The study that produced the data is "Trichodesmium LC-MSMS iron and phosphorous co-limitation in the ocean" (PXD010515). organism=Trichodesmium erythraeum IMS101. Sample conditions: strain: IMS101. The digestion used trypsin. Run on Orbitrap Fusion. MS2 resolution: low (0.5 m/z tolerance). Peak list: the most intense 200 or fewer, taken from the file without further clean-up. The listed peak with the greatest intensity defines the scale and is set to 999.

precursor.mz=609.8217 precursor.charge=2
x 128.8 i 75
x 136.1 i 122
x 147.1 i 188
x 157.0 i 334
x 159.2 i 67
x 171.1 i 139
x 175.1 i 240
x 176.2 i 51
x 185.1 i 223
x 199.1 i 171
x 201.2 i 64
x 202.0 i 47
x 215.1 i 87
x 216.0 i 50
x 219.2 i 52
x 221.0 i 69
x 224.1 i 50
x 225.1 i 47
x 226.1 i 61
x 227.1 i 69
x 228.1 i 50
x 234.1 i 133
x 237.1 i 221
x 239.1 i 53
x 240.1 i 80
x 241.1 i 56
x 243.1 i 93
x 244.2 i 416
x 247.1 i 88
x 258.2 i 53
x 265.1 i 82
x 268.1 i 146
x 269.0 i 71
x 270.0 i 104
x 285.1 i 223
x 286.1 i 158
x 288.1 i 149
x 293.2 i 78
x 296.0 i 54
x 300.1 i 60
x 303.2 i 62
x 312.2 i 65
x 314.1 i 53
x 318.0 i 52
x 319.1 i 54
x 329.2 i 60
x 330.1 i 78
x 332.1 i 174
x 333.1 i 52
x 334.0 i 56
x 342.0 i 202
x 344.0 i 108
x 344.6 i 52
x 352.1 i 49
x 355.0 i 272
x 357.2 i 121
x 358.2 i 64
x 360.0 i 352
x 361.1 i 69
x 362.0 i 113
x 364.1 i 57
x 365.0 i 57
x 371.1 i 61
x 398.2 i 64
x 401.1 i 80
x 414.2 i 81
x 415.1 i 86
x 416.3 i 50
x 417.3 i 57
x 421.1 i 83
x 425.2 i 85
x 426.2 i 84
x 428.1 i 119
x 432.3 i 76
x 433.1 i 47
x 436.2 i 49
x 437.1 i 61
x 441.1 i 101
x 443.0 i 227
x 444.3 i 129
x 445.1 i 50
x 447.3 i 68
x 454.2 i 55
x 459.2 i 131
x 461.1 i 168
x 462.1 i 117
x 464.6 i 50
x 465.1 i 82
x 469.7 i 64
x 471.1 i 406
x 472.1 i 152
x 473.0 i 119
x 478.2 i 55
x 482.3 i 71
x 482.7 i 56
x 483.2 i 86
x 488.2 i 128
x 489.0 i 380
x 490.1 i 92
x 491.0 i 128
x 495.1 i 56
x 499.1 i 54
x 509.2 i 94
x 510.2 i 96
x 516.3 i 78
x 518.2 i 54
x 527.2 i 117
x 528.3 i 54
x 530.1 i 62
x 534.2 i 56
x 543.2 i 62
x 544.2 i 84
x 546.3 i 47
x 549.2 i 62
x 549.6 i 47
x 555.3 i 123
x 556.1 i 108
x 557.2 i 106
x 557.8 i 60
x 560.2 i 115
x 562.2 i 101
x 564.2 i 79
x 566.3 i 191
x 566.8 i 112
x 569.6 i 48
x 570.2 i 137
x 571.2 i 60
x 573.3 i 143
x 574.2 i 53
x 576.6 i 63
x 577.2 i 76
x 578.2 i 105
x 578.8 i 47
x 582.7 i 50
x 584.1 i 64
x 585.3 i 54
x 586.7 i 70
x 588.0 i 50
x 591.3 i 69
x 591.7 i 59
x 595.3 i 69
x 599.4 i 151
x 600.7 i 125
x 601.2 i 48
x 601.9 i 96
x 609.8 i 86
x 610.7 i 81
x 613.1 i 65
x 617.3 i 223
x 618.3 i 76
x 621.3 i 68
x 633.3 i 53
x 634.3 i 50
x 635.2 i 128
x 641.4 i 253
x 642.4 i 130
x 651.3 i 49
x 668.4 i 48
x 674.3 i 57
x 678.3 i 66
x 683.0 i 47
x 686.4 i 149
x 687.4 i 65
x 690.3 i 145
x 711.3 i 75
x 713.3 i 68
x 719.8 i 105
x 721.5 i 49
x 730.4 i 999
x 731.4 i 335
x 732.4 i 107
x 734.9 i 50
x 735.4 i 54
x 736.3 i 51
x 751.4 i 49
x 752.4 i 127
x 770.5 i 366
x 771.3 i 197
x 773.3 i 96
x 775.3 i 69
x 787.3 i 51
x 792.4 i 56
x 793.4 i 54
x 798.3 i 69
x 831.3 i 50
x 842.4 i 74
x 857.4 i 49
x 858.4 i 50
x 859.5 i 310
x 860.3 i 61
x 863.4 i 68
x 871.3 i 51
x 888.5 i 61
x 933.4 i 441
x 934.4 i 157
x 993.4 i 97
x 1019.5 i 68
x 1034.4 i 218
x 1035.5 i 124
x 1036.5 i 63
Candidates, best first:
#1 SPTYEAVNLPK	confident
Modified residues: none | Intensity explained: 27% | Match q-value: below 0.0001 | Protein: Oxidoreductase, molybdopterin binding (Tery_0060, Q11AA1) | Taxon: Trichodesmium erythraeum | Residues whose order the peaks leave open: A6-V7
Fragment matches:
* 147.1 = y1
* 244.2 = y2
* 357.2 = y3
* 471.1 = y4
* 641.4 = y6
* 770.5 = y7
* 933.4 = y8
* 566.3 = y10²⁺
* 185.1 = b2
* 286.1 = b3
* 578.2 = b5
* 226.1 = y2-H2O
* 752.4 = y7-H2O
* 268.1 = b3-H2O
* 560.2 = b5-H2O
* 730.4 = b7-H2O
* 157.0 = a2
* 258.2 = a3
* 136.1 = imm Y
* 472.1 = y4+i
* 642.4 = y6+i
* 731.4 = b7-H2O+i
* 771.3 = y7+i
* 934.4 = y8+i